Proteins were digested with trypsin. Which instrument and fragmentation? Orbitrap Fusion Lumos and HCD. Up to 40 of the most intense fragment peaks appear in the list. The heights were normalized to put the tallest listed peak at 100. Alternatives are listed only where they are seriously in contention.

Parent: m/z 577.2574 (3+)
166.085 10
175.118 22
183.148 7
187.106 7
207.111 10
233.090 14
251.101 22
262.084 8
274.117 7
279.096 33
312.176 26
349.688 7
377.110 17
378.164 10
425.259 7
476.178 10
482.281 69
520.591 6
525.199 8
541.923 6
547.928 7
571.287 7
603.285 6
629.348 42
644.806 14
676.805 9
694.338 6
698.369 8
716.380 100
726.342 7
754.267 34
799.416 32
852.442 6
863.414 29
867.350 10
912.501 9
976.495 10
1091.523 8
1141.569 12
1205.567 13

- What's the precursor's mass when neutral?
  1728.750 Da, obtained as 3 × (m/z − 1.00728).

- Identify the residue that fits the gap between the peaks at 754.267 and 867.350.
  Gap: 113.083 | Match: leucine or isoleucine (L/I) | Residue mass: 113.084

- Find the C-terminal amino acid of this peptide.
  R, that is, arginine.

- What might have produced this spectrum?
  YDVM[+15.9949]NDLM[+15.9949]SFGIHR (99%)

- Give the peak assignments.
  [(175.118, "y1"), (312.176, "y2"), (425.259, "y3"), (482.281, "y4"), (629.348, "y5"), (716.380, "y6"), (863.414, "y7"), (976.495, "y8"), (1091.523, "y9"), (1205.567, "y10"), (603.285, "y10 2+"), (676.805, "y11 2+"), (726.342, "y12 2+"), (279.096, "b2"), (378.164, "b3"), (525.199, "b4"), (754.267, "b6"), (867.350, "b7"), (698.369, "y6-H2O"), (349.688, "y6-H2O 2+"), (799.416, "y7-CH4SO"), (912.501, "y8-CH4SO"), (1141.569, "y10-CH4SO"), (571.287, "y10-CH4SO 2+"), (644.806, "y11-CH4SO 2+"), (694.338, "y12-CH4SO 2+"), (251.101, "a2"), (262.084, "int(M[+15.9949]N)"), (377.110, "int(M[+15.9949]ND)"), (476.178, "int(DVM[+15.9949]N)")]

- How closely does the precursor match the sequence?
  The calculated m/z equals 577.2606; accordingly, the error equals -5.5 ppm.